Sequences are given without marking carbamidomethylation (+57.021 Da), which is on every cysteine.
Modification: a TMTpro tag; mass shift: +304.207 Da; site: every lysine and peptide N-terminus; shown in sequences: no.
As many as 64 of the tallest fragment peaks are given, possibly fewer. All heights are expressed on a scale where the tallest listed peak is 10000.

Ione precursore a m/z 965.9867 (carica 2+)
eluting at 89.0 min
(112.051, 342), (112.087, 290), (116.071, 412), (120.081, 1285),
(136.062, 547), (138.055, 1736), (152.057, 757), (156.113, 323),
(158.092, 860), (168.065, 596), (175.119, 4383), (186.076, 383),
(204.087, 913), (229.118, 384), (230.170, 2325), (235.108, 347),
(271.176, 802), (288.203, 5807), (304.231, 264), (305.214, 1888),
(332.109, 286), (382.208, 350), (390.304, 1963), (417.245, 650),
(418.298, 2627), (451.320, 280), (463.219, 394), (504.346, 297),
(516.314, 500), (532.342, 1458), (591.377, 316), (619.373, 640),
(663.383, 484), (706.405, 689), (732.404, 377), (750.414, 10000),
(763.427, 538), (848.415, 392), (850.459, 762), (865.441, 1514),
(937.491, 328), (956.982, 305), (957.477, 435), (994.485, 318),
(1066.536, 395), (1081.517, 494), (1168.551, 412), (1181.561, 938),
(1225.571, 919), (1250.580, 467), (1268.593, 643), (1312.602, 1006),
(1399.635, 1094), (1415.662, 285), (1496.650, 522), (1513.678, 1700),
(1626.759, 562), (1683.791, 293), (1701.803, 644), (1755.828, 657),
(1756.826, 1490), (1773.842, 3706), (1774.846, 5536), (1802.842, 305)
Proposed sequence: LNSSGSSEDSFVEIR
Confidence: very high, 99%
Modified residues: only the fixed ones
Elemental formula: C75[13C]7H132N20[15N]2O31
Theoretical neutral mass: 1929.9604 Da
Precursor error: -0.8 ppm
Matched intensity: 70%
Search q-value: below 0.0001
Source protein: Optineurin (OPTN, Q96CV9)
Residues: 168-182
Observed mass: 1929.959 Da
Residues the ladder does not order: none
Peak assignments: 175.119: y1 +R, 288.203: y2 +I, 417.245: y3 +E, 516.314: y4 +V, 663.383: y5 +F, 750.414: y6 +S, 865.441: y7 +D, 994.485: y8 +E, 1081.517: y9 +S, 1168.551: y10 +S, 1225.571: y11 +G, 1312.602: y12 +S, 1399.635: y13 +S, 1513.678: y14 +N, 418.298: b1 +L, 532.342: b2 +N, 619.373: b3 +S, 706.405: b4 +S, 763.427: b5 +G, 850.459: b6 +S, 937.491: b7 +S, 1066.536: b8 +E, 1181.561: b9 +D, 1268.593: b10 +S, 1415.662: b11 +F, 158.092: y1-NH3, 271.176: y2-NH3, 732.404: y6-H2O, 848.415: y7-NH3, 1496.650: y14-NH3, 1250.580: b10-H2O, 1626.759: b13-NH3, 390.304: a1, 504.346: a2, 591.377: a3, 956.982: precursor-H2O(2+), 957.477: precursor-NH3(2+), 229.118: int(VE), 235.108: int(SF), 332.109: int(SED), 463.219: int(SFVE), 112.087: immonium R-NH3, 120.081: immonium F, 305.214: tag ion

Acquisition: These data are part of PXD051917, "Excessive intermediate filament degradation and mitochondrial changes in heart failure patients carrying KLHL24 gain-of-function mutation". The sample was sourced from Homo sapiens. Cardiomyocytes were lysed in SDS, reduced, alkylated, digested with trypsin, labelled with TMTpro, pooled and split into 20 high-pH fractions. FFPE heart tissue was digested label-free. Both were run on nanoLC C18 with Orbitrap Exploris 480 DDA. The digestion used trypsin. These are HCD spectra acquired on Orbitrap Exploris 480.